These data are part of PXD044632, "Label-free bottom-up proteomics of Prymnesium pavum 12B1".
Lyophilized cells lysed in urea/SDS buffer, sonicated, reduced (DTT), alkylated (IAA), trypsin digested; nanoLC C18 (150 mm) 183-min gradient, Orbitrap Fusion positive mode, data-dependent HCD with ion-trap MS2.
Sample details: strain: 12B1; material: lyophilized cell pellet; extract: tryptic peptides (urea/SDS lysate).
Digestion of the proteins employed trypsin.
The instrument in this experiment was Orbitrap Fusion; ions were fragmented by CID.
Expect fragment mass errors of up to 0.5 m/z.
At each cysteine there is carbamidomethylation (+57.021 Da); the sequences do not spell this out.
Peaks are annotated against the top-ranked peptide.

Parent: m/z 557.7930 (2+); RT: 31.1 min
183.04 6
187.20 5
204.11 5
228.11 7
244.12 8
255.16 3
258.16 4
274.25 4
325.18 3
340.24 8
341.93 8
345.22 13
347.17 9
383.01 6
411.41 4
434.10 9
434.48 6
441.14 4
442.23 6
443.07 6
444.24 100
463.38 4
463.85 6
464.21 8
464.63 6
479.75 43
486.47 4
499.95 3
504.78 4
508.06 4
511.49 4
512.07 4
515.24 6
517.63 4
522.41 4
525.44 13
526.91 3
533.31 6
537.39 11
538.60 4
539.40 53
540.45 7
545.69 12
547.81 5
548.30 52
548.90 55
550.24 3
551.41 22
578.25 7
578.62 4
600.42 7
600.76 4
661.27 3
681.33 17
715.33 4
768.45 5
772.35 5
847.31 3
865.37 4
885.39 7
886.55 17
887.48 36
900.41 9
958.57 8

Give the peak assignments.
347.17 is y(3)+, 434.10 is y(4)+, 533.31 is y(5)+, 661.27 is y(6)+, 887.48 is y(8)+, 444.24 is y(8)++, 958.57 is y(9)+, 479.75 is y(9)++, 228.11 is b(3)+, 325.18 is b(4)+, 681.33 is b(7)+, 768.45 is b(8)+, 515.24 is y(5)-H2O+, 772.35 is y(7)-H2O+, 548.90 is prec-H2O++

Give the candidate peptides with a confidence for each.
1) GVAPEQVSATR (99%)

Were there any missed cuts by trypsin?
None present.

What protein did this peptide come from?
Uncharacterized protein (AB1Y20_017241, A0AB34JL26), residues 293 to 303.

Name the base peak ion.
mz=444.24; ion=y(8)++; description=the last 8 residues (PEQVSATR), charge 2+